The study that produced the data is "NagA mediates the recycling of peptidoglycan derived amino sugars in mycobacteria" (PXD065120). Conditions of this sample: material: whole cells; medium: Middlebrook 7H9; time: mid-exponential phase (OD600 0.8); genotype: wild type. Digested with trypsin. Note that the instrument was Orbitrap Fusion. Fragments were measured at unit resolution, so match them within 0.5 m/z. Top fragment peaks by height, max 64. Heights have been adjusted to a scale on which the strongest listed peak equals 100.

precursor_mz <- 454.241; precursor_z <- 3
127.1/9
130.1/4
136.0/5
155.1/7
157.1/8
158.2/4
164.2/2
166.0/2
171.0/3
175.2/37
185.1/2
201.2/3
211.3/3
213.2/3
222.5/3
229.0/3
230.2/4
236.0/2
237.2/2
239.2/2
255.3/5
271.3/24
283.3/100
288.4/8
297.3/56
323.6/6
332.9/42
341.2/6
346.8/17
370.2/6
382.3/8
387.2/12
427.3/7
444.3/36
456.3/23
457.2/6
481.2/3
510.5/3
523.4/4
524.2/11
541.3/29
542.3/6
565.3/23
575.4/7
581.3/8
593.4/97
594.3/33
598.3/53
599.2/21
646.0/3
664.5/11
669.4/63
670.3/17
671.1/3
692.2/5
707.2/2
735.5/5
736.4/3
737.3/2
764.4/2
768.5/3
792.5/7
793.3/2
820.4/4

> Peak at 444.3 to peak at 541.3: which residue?
It works out to 97.0, which fits proline (P) (residue mass 97.1).

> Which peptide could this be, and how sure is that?
ALRDHVAGPGPDR
Conf.: 99%

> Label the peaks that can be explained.
175.2 y1 | 387.2 y3 | 444.3 y4 | 541.3 y5 | 271.3 y5^2 | 598.3 y6 | 669.4 y7 | 768.5 y8 | 185.1 b2 | 456.3 b4 | 593.4 b5 | 297.3 b5^2 | 346.8 b6^2 | 382.3 b7^2 | 820.4 b8 | 370.2 y3-17 | 524.2 y5-17 | 565.3 a5 | 664.5 a6 | 457.2 b4 iso1 | 542.3 y5 iso1 | 594.3 b5 iso1 | 599.2 y6 iso1 | 670.3 y7 iso1

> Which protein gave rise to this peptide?
Histidine ammonia-lyase (hutH, A0QRN7), residues 472 to 484.